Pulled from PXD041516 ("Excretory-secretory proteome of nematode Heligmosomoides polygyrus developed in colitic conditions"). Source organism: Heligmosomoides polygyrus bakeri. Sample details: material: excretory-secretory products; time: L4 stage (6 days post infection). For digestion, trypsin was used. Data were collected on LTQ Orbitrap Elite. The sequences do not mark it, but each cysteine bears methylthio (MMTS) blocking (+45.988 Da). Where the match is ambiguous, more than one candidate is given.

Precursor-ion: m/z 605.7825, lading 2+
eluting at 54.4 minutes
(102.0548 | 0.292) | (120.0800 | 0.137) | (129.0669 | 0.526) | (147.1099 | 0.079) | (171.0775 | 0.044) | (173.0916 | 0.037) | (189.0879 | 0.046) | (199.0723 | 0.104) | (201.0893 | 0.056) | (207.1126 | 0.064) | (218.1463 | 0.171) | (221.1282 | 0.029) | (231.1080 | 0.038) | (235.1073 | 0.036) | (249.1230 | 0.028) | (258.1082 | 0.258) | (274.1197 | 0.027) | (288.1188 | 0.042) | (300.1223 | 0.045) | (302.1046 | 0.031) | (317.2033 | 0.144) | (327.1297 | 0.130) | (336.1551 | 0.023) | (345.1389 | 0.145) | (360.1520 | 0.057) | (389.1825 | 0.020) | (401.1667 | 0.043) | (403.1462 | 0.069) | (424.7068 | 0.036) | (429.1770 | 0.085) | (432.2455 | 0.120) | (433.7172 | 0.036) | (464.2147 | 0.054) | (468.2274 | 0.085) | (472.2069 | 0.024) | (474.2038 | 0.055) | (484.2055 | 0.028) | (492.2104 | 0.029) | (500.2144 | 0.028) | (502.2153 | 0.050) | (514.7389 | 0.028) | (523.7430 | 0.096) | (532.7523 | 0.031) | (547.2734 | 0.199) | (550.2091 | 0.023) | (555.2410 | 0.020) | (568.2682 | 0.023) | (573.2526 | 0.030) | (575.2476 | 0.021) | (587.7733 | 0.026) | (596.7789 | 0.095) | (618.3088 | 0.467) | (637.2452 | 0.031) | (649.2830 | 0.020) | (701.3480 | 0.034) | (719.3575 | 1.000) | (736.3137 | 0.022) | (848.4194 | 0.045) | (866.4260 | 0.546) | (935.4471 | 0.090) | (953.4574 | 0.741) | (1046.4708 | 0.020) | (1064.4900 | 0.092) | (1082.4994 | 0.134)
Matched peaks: 432.25 y(4), 547.27 y(5), 618.31 y(6), 719.36 y(7), 866.43 y(8), 433.72 y(8)^2, 953.46 y(9), 1082.50 y(10), 129.07 b(2), 258.11 b(3), 345.14 b(4), 492.21 b(5), 701.35 y(7)-H2O, 848.42 y(8)-H2O, 424.71 y(8)-H2O^2, 935.45 y(9)-H2O, 468.23 y(9)-H2O^2, 1064.49 y(10)-H2O, 532.75 y(10)-H2O^2, 568.27 y(11)-H2O^2, 327.13 b(4)-H2O, 474.20 b(5)-H2O, 575.25 b(6)-H2O, 464.21 a(5), 596.78 precursor-H2O^2, 173.09 int. TA, 207.11 int. SF-CO, 221.13 int. FT-CO, 235.11 int. SF, 249.12 int. FT, 288.12 int. AES, 336.16 int. SFT, 401.17 int. ADDV, 403.15 int. TADD, 102.05 imm. E, 120.08 imm. F
Best match: GAESFTADDVAK, probability 99%
Modifications: none
Formula: C51H79N13O21
Precursor mass error: -0.7 ppm
Bonds covered: 7 of 11
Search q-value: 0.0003
Organism: Heligmosomoides polygyrus
Observed mass: 1209.550 Da
Order not fixed by the main ion series: G1-A2, D9-K12